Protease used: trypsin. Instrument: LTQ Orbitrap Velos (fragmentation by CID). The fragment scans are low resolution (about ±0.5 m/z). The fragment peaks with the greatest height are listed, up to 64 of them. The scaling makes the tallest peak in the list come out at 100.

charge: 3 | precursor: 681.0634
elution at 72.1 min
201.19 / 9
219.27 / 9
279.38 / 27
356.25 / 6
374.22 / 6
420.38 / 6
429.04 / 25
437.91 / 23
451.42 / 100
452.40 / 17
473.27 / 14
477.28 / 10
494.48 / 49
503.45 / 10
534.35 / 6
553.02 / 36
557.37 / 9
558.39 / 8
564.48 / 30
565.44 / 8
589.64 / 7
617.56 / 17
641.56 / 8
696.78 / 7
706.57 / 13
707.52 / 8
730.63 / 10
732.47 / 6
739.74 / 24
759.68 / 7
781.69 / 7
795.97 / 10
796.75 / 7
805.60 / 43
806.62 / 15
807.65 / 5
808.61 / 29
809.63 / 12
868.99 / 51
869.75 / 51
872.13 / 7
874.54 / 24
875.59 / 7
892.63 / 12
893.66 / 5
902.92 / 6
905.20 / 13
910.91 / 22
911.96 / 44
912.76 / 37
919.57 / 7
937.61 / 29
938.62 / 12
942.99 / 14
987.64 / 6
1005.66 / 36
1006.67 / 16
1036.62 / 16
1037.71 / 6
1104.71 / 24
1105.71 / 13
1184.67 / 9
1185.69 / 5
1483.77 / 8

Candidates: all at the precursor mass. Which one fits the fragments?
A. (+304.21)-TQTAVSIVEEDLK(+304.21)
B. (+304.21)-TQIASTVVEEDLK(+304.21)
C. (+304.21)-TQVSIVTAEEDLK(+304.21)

Candidate A: (+304.21)-TQTAVSIVEEDLK(+304.21).

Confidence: very likely, 90%
Peak assignments: 451.42 [y1] | 564.48 [y2] | 808.61 [y4] | 937.61 [y5] | 1036.62 [y6] | 534.35 [b2] | 706.57 [b4] | 805.60 [b5] | 892.63 [b6] | 1005.66 [b7] | 503.45 [b7^2] | 1104.71 [b8] | 553.02 [b8^2] | 617.56 [b9^2] | 739.74 [b11^2] | 795.97 [b12^2] | 919.57 [y5-H2O] | 874.54 [b6-H2O] | 437.91 [b6-H2O^2] | 987.64 [b7-H2O] | 494.48 [b7-H2O^2] | 730.63 [b11-H2O^2] | 452.40 [y1 isotope] | 565.44 [y2 isotope] | 707.52 [b4 isotope] | 806.62 [b5 isotope] | 809.63 [y4 isotope] | 893.66 [b6 isotope] | 938.62 [y5 isotope] | 1006.67 [b7 isotope] | 1037.71 [y6 isotope] | 1105.71 [b8 isotope]